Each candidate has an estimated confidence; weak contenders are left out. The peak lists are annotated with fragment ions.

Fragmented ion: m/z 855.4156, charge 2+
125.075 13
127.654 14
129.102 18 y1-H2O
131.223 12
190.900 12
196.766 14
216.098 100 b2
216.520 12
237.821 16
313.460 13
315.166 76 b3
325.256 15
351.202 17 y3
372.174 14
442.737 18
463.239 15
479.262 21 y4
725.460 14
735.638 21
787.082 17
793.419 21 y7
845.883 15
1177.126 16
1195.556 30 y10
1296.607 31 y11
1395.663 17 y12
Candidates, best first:
* SQVVTNC(cam)QNTVQGFK [high]
Elemental formula: C71H116N22O25S; Theoretical neutral mass: 1708.8203 Da; Bonds covered: 7 of 14; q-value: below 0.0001; From protein: Heat shock protein 4a (hspa4a, A0A8C4EHN0); Organism: Dicentrarchus labrax; Order taken from the database: S1-Q2, N6-Q8, N9-V11, G13-K15

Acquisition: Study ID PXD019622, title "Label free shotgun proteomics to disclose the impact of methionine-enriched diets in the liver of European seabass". Sample from Dicentrarchus labrax. Conditions of this sample: material: liver; time: 85 days of feeding. The protease here was trypsin. Data were collected on Q Exactive.